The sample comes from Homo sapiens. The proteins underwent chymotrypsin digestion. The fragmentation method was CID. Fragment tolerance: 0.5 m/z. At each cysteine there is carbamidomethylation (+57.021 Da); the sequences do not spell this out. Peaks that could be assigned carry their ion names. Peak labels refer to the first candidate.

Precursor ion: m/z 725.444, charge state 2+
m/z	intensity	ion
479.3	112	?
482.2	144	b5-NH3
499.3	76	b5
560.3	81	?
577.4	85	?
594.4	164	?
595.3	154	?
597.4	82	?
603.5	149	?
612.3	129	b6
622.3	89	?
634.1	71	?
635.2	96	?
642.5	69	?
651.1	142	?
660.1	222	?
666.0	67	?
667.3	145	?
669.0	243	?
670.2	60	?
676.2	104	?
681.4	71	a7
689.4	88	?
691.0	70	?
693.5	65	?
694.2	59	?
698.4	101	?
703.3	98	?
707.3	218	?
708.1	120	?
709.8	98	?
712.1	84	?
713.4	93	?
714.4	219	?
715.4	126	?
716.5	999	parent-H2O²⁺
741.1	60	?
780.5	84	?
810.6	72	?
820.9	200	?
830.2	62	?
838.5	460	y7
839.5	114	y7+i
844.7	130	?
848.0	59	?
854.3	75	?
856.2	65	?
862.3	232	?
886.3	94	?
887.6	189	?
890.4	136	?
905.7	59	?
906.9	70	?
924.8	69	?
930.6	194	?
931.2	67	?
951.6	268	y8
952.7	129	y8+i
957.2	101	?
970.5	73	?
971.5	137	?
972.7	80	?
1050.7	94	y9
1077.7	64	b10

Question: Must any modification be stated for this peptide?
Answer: No, none to report.

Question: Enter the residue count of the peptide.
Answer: Length: 13 residues.

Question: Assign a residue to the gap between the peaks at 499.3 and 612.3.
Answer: The difference is 113.0, which corresponds to leucine or isoleucine (L/I), residue mass 113.1.

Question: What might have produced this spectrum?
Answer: QEAAVIPRLVQLL, 99%

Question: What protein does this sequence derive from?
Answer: Junction plakoglobin (JUP, P14923), residues 519 to 531.